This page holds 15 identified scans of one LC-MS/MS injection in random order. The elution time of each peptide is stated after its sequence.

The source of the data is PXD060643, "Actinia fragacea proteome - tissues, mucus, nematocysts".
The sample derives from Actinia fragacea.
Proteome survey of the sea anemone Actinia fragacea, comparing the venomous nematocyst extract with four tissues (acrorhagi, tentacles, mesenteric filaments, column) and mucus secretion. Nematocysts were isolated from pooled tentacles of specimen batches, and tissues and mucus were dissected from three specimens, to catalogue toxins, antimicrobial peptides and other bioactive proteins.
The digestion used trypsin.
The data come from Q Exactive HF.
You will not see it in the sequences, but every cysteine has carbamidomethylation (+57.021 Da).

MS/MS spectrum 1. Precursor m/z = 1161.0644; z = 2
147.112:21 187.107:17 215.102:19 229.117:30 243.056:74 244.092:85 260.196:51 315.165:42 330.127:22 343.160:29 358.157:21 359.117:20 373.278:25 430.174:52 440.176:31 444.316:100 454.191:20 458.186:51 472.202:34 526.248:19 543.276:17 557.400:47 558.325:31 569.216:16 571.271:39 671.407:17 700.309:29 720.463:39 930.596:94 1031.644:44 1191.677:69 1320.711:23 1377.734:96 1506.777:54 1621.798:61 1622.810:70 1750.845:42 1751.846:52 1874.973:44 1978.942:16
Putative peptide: GADVDLEDEGECTPLYIAILK (confident, 99%)
Interpreted peaks:
147.112 y1
260.196 y2
373.278 y3
444.316 y4
557.400 y5
720.463 y6
930.596 y8
1031.644 y9
1191.677 y10
1320.711 y11
1377.734 y12
1506.777 y13
1621.798 y14
1750.845 y15
1978.942 y17
244.092 b3
343.160 b4
458.186 b5
571.271 b6
700.309 b7
440.176 b5-H2O
315.165 a4
543.276 a6
187.107 int(DV-CO)
215.102 int(DV)
229.117 int(DL)
330.127 int(DVD)
358.157 int(DLE)
558.325 int(PLYIA)
671.407 int(PLYIAI)
1622.810 y14 M+1
1751.846 y15 M+1
tR = 74.6 min

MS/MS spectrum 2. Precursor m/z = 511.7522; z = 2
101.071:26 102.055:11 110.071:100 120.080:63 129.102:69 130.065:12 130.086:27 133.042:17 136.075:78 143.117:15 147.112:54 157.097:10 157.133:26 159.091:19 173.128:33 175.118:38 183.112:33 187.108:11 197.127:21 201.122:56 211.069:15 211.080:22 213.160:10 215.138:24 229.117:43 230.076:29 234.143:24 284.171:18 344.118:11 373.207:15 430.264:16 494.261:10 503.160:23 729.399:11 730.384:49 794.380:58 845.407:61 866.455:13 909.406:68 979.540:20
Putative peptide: IDGGWM(ox)LSK (confident, 99%)
Interpreted peaks:
147.112 y1
234.143 y2
494.261 y4
794.380 y7
909.406 y8
229.117 b2
129.102 y1-H2O
130.086 y1-NH3
430.264 y4-CH4SO
730.384 y7-CH4SO
845.407 y8-CH4SO
201.122 a2
230.076 int(DGG)
159.091 imm. W
tR = 34.3 min

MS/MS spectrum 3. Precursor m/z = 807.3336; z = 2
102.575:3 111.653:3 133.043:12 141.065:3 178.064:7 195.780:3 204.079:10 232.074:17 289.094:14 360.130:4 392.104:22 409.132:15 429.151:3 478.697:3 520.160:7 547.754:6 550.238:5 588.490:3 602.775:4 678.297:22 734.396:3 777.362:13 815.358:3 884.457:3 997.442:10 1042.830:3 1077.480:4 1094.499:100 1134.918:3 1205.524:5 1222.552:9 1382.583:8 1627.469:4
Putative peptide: CACQPGYVGATCNR (confident, 99%)
Interpreted peaks:
550.238 y4
678.297 y6
777.362 y7
997.442 y9
1094.499 y10
547.754 y10^2
1222.552 y11
1382.583 y12
232.074 b2
392.104 b3
520.160 b4
1077.480 y10-NH3
1205.524 y11-NH3
602.775 y11-H2O^2
133.043 a1
204.079 a2
289.094 int(CQ)
360.130 int(ACQ)
tR = 19.0 min

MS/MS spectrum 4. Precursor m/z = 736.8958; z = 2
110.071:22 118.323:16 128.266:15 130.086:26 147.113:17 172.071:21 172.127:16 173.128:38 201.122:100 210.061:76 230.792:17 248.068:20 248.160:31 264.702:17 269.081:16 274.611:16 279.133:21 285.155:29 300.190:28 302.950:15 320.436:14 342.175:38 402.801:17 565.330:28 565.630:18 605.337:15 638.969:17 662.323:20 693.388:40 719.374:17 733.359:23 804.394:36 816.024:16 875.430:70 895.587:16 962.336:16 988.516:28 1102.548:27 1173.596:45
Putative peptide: SLVANLAAANHYTK (confident, 99%)
Interpreted peaks:
147.113 y1
248.160 y2
662.323 y5
733.359 y6
804.394 y7
875.430 y8
988.516 y9
1102.548 y10
1173.596 y11
201.122 b2
300.190 b3
130.086 y1-NH3
173.128 a2
285.155 int(VAN)
110.071 imm. H
tR = 35.9 min

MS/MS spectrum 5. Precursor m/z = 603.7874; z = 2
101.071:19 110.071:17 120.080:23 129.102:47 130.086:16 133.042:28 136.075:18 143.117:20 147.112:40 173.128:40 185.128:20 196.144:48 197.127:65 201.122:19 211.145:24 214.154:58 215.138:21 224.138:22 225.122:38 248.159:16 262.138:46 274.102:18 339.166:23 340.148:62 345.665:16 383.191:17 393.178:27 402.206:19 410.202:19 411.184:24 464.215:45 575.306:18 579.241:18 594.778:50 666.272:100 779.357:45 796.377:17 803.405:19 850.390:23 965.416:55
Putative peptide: QLDAISDAMDK (confident, 99%)
Interpreted peaks:
147.112 y1
262.138 y2
393.178 y3
464.215 y4
579.241 y5
666.272 y6
779.357 y7
850.390 y8
965.416 y9
129.102 y1-H2O
130.086 y1-NH3
224.138 b2-H2O
225.122 b2-NH3
339.166 b3-H2O
340.148 b3-NH3
410.202 b4-H2O
411.184 b4-NH3
796.377 b8-H2O
101.071 a1
214.154 a2
594.778 precursor-H2O^2
173.128 int(IS-CO)
185.128 int(AI)
201.122 int(IS)
274.102 int(SDA)
tR = 37.0 min

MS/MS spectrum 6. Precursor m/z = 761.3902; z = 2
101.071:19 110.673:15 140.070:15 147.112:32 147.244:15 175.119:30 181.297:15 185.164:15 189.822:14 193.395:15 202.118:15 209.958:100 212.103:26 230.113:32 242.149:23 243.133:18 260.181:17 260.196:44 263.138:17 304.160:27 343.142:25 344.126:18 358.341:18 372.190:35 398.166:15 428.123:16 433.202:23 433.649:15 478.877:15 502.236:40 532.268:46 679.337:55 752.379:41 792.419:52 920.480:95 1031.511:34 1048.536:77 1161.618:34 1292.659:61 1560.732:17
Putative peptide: QTMLQQLFVEER (confident, 99%)
Interpreted peaks:
175.119 y1
304.160 y2
433.202 y3
532.268 y4
679.337 y5
792.419 y6
920.480 y7
1048.536 y8
1161.618 y9
1292.659 y10
230.113 b2
1031.511 y8-NH3
212.103 b2-H2O
343.142 b3-H2O
344.126 b3-NH3
101.071 a1
202.118 a2
752.379 precursor-H2O^2
242.149 int(LQ)
tR = 62.7 min

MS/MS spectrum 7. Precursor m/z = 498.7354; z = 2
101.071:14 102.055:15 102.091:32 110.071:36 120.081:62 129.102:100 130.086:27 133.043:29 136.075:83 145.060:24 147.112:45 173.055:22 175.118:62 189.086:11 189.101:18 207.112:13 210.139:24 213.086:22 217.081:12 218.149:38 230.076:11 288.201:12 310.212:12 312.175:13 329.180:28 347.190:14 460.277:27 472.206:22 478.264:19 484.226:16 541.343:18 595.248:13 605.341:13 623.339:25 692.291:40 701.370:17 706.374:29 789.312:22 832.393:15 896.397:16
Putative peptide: DGSNYIEAK (confident, 99%)
Interpreted peaks:
147.112 y1
218.149 y2
347.190 y3
460.277 y4
623.339 y5
312.175 y5^2
173.055 b2
129.102 y1-H2O
130.086 y1-NH3
329.180 y3-H2O
145.060 a2
102.055 imm. E
136.075 imm. Y
tR = 18.9 min

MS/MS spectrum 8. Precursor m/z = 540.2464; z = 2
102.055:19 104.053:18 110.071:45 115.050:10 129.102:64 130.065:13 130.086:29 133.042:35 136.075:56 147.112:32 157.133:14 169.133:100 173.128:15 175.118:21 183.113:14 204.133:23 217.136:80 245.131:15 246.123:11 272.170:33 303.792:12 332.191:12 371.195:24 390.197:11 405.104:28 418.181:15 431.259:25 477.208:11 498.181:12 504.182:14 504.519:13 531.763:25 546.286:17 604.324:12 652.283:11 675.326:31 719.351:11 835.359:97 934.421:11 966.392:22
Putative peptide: LMCEDVQGK (confident, 99%)
Interpreted peaks:
147.112 y1
204.133 y2
332.191 y3
431.259 y4
546.286 y5
675.326 y6
835.359 y7
418.181 y7^2
966.392 y8
245.131 b2
129.102 y1-H2O
130.086 y1-NH3
217.136 a2
405.104 int(CED)
102.055 imm. E
104.053 imm. M
133.042 imm. C(cam)
tR = 17.7 min

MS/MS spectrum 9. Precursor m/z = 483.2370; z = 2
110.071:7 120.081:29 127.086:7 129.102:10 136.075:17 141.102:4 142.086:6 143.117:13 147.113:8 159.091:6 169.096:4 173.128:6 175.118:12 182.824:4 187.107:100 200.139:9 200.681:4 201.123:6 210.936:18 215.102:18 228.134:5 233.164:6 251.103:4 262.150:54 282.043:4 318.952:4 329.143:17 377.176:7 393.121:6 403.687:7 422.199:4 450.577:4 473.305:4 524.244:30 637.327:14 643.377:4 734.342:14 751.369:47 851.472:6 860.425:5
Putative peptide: DVNLFDSR (confident, 99%)
Interpreted peaks:
175.118 y1
262.150 y2
377.176 y3
524.244 y4
637.327 y5
751.369 y6
215.102 b2
329.143 b3
734.342 y6-NH3
187.107 a2
200.139 int(NL-CO)
228.134 int(NL)
120.081 imm. F
tR = 41.8 min

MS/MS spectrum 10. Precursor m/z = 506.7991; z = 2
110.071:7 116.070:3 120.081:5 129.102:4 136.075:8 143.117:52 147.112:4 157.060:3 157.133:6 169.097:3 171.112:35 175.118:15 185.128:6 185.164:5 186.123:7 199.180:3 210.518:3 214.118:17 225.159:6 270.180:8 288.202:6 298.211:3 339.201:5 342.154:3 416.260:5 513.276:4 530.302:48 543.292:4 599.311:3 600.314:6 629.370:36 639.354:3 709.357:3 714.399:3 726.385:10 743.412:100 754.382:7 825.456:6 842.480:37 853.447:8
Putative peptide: GLVNVNQLR (confident, 99%)
Interpreted peaks:
175.118 y1
288.202 y2
416.260 y3
530.302 y4
629.370 y5
743.412 y6
842.480 y7
171.112 b2
270.180 b3
513.276 y4-NH3
726.385 y6-NH3
825.456 y7-NH3
143.117 a2
186.123 int(VN-CO)
214.118 int(VN)
tR = 35.1 min

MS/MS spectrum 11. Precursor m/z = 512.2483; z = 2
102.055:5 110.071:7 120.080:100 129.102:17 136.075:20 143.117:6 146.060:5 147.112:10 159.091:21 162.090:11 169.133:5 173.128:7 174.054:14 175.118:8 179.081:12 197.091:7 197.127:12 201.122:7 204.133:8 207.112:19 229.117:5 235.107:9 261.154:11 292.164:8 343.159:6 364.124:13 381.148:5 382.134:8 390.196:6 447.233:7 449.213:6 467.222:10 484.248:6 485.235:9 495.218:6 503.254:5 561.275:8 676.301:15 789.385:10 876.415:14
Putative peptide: FSLDNWNK (confident, 99%)
Interpreted peaks:
147.112 y1
261.154 y2
447.233 y3
561.275 y4
676.301 y5
789.385 y6
876.415 y7
235.107 b2
129.102 y1-H2O
207.112 a2
173.128 int(SL-CO)
201.122 int(SL)
229.117 int(LD)
343.159 int(LDN)
120.080 imm. F
159.091 imm. W
tR = 45.5 min

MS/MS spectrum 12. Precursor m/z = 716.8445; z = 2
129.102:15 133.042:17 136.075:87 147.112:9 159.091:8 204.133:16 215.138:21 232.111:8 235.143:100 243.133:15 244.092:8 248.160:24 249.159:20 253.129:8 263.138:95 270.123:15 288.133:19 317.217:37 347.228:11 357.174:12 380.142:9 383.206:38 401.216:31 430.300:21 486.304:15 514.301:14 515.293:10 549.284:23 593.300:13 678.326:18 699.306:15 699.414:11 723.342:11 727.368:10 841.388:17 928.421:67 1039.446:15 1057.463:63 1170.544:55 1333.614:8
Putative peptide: VYIESYESDVTK (confident, 99%)
Interpreted peaks:
147.112 y1
248.160 y2
347.228 y3
549.284 y5
678.326 y6
841.388 y7
928.421 y8
1057.463 y9
1170.544 y10
1333.614 y11
263.138 b2
129.102 y1-H2O
1039.446 y9-H2O
235.143 a2
215.138 int(IE-CO)
243.133 int(IE)
380.142 int(ESY)
136.075 imm. Y
tR = 38.3 min

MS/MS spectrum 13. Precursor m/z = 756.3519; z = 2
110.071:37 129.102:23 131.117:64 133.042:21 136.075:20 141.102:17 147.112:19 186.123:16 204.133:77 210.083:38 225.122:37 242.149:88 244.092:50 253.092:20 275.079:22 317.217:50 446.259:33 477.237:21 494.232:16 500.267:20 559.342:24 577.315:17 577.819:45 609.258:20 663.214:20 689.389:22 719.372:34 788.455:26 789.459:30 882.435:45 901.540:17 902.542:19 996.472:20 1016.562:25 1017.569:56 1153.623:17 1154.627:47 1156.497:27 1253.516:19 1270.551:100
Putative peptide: IQNCNYCLELGK (confident, 99%)
Interpreted peaks:
147.112 y1
204.133 y2
317.217 y3
446.259 y4
559.342 y5
719.372 y6
882.435 y7
996.472 y8
1156.497 y9
1270.551 y10
242.149 b2
129.102 y1-H2O
186.123 y2-H2O
1253.516 y10-NH3
225.122 b2-NH3
275.079 int(NC)
133.042 imm. C(cam)
136.075 imm. Y
Probably mixed in: NEIHDIVLVGGSTR/2 at m/z 755.40, with b2 244.092, y5 477.237, b4 494.232, b5 609.258, y7 689.389, y8 788.455, y9 901.540, y10 1016.562, y11 1153.623
tR = 37.4 min

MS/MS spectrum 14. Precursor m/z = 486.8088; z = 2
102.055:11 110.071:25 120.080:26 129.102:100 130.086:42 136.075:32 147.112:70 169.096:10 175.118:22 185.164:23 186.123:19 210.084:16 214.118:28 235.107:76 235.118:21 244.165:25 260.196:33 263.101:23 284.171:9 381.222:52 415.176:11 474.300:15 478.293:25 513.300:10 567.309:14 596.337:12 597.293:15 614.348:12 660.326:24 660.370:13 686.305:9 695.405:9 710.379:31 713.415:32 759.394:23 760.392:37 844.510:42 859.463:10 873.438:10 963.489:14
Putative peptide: KGDVLTVIK (confident, 99%)
Interpreted peaks:
147.112 y1
260.196 y2
844.510 y8
186.123 b2
513.300 b5
614.348 b6
713.415 b7
129.102 y1-H2O
130.086 y1-NH3
169.096 b2-NH3
596.337 b6-H2O
695.405 b7-H2O
478.293 precursor-NH3^2
tR = 23.5 min

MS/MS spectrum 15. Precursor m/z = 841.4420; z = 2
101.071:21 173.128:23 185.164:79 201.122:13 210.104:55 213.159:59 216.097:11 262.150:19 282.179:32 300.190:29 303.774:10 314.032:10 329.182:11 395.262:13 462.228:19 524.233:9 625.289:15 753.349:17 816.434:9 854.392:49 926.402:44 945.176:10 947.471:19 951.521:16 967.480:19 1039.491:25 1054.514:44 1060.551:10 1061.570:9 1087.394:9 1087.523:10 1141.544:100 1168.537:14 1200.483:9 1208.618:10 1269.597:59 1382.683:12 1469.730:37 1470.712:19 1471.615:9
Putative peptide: VLSLQSSLTQYAESR (confident, 99%)
Interpreted peaks:
262.150 y2
462.228 y4
625.289 y5
753.349 y6
854.392 y7
967.480 y8
1054.514 y9
1141.544 y10
1269.597 y11
1382.683 y12
213.159 b2
300.190 b3
282.179 b3-H2O
395.262 b4-H2O
185.164 a2
173.128 int(LS-CO)
201.122 int(LS)
216.097 int(QS)
329.182 int(SLQ)
101.071 imm. Q
tR = 56.1 min